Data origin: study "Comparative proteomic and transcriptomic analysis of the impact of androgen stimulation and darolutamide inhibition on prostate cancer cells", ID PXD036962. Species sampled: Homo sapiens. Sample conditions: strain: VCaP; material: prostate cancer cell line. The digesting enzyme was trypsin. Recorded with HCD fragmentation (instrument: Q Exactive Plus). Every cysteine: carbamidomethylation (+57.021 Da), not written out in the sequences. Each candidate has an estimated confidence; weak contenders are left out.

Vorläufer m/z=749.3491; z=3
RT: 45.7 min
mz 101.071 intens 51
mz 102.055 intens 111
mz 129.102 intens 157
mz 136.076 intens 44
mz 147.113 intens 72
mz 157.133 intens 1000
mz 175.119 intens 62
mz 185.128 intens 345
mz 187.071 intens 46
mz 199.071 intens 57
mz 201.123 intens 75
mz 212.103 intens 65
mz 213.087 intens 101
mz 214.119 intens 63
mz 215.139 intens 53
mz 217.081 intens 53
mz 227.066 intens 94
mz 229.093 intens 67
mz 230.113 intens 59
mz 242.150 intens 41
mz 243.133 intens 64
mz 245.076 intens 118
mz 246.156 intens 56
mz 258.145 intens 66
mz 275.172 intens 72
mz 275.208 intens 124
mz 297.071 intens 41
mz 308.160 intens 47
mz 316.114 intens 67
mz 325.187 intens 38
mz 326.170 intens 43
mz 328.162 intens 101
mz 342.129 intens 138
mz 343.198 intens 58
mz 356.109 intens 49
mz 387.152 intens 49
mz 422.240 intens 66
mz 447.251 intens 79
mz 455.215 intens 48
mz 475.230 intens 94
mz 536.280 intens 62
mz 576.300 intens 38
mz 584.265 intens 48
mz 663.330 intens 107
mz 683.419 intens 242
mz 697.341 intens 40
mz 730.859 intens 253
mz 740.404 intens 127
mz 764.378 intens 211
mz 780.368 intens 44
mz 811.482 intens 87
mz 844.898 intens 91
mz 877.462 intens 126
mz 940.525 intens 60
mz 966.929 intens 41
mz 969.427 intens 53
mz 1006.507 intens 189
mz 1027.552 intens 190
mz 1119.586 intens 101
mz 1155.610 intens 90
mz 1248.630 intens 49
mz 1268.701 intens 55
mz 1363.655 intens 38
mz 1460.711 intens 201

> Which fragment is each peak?
y1 +K 147.113, y2 +K 275.208, y4 +GN(deam) 447.251, y5 +E 576.300, y6 +S 663.330, y7 +T 764.378, y8 +I 877.462, y9 +E 1006.507, y10 +I 1119.586, y11 +E 1248.630, y12 +D 1363.655, y13 +P 1460.711, y13^2+ 730.859, y16^2+ +GGN 844.898, y18^2+ +DE 966.929, b2 +AI 185.128, y1-H2O 129.102, a2 157.133, int. EG 187.071, int. SE-H2O 199.071, int. NP 212.103, int. PD 213.087, int. IT 215.139, int. SE 217.081, int. ED-H2O 227.066, int. GGN 229.093, int. IE 243.133, int. ED 245.076, int. PDE 342.129, int. PDEI 455.215, int. PDEIEI 697.341, imm E 102.055

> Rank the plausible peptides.
1. AIEDEGGNPDEIEITSEGN(deam)KK	high, 98%

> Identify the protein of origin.
Scaffold attachment factor B1 (SAFB, Q15424), residues 64 to 84.

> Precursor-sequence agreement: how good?
Calculated m/z: 749.3484; error: +0.9 ppm.